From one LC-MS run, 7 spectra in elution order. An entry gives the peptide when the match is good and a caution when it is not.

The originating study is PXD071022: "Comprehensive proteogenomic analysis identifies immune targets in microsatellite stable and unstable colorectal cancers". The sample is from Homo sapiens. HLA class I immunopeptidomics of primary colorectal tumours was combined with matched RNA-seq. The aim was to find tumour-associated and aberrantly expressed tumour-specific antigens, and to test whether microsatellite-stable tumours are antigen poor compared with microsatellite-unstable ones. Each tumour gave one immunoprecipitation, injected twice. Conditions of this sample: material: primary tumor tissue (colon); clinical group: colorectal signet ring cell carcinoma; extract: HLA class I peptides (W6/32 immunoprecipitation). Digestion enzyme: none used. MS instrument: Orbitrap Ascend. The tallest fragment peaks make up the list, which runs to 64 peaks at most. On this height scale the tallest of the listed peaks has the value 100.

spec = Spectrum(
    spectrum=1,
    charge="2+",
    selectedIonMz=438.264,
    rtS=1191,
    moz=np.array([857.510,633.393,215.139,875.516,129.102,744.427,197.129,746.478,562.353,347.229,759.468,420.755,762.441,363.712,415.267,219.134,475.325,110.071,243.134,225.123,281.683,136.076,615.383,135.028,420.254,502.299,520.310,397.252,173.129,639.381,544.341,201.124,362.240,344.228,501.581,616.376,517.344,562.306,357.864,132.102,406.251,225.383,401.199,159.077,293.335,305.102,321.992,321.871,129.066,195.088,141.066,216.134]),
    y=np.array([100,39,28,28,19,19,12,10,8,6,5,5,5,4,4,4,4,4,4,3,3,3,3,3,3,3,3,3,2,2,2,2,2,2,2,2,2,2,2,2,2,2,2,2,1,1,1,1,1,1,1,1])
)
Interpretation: ELASKKSL - firm
Molecular formula: C38H70N10O13
Monoisotopic mass: 874.5124 Da
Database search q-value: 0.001
Precursor neutral mass: 874.513 Da
Peak labels: y6 (633.39); a2 (215.14); p (875.52); b7 (744.43); y7 (746.48); y5 (562.35); y3 (347.23); b7-H2O^2+ (363.71); internal ASKK (415.27); y2 (219.13); y4 (475.33); b2 (243.13); b2-H2O (225.12); y5^2+ (281.68); y6-H2O (615.38); b6-H2O (639.38); y5-H2O (544.34); y2-H2O (201.12); internal SKK (344.23); y1 (132.10); b4 (401.20)

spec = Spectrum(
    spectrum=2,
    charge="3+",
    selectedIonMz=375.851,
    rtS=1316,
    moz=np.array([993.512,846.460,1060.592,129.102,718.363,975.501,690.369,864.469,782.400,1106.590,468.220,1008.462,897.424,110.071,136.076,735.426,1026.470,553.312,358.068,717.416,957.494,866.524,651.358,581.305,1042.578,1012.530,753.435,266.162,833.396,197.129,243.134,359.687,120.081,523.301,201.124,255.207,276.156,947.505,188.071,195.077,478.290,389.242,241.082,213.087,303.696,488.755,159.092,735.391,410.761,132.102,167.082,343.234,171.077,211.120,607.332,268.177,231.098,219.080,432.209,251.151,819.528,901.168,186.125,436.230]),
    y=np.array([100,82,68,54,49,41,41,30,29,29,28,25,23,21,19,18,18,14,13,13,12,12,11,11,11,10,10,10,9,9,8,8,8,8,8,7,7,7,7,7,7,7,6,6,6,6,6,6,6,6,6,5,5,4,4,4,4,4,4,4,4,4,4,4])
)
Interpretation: VEDMQRKGY - good
Molecular formula: C47H76N14O16S
Monoisotopic mass: 1124.5284 Da
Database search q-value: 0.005
Precursor neutral mass: 1124.531 Da
Peak labels: y6 (782.40); y8-H2O (1008.46); y7 (897.42); immonium Y (136.08); y8 (1026.47); y5 (651.36); y4 (523.30); a2 (201.12)

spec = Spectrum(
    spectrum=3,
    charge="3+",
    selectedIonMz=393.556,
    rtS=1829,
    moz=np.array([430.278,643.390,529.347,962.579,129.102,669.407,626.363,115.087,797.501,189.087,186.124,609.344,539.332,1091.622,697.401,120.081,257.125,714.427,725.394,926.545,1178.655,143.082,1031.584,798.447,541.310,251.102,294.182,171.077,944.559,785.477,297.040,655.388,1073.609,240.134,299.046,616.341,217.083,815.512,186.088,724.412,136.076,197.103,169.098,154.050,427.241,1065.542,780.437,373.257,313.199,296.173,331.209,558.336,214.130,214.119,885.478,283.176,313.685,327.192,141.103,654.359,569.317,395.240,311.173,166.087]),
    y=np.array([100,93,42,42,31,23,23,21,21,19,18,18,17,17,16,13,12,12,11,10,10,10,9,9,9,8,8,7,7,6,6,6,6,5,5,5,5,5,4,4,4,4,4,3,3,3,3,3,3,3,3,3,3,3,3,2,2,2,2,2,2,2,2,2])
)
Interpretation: SEIRAAEKKF - tentative or KGTPGKGATPAPP - speculative
Different peptides fit this precursor.
Precursor neutral mass: 1177.646 Da
Peak labels under the best match: y8 (962.58); a2 (189.09); y9 (1091.62); immonium F (120.08); p (1178.66); y2 (294.18); y9-H2O (1073.61); b2 (217.08); b8 (885.48); y1 (166.09)
Further peaks fit a co-eluting peptide: AANVGRVV (2+), giving b2 (143.08); b3 (257.13); y3 (373.26); y4 (430.28); y5 (529.35); b6 (569.32); y6 (643.39); y7 (714.43)

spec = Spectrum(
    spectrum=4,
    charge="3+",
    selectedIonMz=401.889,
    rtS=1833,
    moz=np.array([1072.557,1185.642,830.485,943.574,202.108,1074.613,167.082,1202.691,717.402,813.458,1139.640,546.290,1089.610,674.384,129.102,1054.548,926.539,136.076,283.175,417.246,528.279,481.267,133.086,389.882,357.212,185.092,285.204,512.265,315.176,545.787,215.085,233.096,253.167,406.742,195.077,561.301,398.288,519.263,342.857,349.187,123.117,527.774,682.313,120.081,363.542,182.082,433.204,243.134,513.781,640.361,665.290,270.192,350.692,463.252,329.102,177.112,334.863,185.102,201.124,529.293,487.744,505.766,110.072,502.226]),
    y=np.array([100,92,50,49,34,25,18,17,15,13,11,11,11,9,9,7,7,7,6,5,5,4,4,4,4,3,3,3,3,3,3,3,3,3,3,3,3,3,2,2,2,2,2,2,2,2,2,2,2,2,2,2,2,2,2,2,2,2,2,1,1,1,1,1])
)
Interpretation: EMLRKEREL - firm
Molecular formula: C50H90N16O16S
Monoisotopic mass: 1202.6441 Da
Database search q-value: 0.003
Precursor neutral mass: 1202.645 Da
Peak labels: b8 (1072.56); y6 (830.49); y7 (943.57); y8 (1074.61); y6-NH3 (813.46); y4 (546.29); y5 (674.38); b8-H2O (1054.55); y7-NH3 (926.54); y3 (417.25); y4-H2O (528.28); internal RK (285.20); b4-H2O (512.27); a2 (233.10); y6-H2O^2+ (406.74); internal LRK (398.29); b8-H2O^2+ (527.77); y2-H2O (243.13); b5-H2O (640.36); internal LR (270.19); b7-H2O^2+ (463.25); y8-NH3^2+ (529.29)

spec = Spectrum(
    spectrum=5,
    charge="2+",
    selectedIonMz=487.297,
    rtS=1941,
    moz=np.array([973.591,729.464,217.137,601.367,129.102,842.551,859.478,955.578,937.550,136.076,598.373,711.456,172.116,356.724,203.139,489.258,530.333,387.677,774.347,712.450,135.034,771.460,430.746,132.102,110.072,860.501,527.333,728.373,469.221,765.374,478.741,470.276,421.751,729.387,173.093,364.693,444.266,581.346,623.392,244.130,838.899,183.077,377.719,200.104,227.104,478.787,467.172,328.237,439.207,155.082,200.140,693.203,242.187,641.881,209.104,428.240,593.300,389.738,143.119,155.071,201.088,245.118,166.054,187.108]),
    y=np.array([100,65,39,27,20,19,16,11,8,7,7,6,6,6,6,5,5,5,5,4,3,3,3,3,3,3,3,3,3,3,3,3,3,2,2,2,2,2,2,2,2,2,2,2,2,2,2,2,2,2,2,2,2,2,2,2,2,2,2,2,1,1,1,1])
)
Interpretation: MLKAKAQAL - firm
Molecular formula: C43H80N12O11S
Monoisotopic mass: 972.5790 Da
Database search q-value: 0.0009
Precursor neutral mass: 972.579 Da
Peak labels: p (973.59); y7 (729.46); a2 (217.14); y6 (601.37); y8 (842.55); y7-NH3^2+ (356.72); y2 (203.14); y5 (530.33); b7 (771.46); y1 (132.10); b8^2+ (421.75); b4 (444.27); b7-NH3^2+ (377.72); p-NH3^2+ (478.79); internal KAK (328.24)

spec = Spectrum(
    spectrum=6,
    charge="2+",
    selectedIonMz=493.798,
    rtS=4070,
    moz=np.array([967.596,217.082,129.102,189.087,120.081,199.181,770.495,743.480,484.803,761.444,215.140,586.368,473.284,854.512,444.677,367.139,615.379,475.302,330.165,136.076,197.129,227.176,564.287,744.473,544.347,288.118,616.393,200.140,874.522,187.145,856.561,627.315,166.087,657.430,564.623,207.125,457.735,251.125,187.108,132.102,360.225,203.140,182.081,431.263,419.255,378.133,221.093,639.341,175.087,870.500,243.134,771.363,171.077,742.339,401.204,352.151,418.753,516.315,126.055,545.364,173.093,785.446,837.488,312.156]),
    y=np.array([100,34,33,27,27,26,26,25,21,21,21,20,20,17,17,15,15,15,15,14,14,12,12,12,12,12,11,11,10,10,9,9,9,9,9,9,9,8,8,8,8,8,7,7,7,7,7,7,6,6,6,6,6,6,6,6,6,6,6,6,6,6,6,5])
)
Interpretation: SELLLAKNV - good
Molecular formula: C44H79N11O14
Monoisotopic mass: 985.5808 Da
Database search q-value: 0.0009
Precursor neutral mass: 985.581 Da
Peak labels: b2 (217.08); a2 (189.09); b3 (330.17); y5 (544.35); y6 (657.43); y3 (360.23); y4 (431.26); b3-H2O (312.16)

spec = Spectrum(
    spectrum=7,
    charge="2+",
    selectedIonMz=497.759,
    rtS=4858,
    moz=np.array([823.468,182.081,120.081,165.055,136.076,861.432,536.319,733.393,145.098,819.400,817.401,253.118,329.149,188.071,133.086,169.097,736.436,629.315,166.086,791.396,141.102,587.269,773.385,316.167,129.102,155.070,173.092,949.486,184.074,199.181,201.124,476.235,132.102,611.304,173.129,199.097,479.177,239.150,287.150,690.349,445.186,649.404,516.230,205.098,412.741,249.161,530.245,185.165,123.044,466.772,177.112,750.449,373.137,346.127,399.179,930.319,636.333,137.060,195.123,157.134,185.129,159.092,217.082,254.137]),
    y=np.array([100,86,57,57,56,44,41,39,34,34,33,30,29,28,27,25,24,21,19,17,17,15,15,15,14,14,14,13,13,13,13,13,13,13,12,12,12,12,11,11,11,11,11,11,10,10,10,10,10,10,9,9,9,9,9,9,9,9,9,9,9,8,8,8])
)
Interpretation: EESAVLALY - fair or LSEEGLLSF - speculative
Different peptides fit this precursor.
Precursor neutral mass: 993.503 Da
Peak labels under the best match: y1 (182.08); immonium Y (136.08); y7 (736.44); b6 (629.32); b6-H2O (611.30); y6 (649.40); b5 (516.23); b3 (346.13)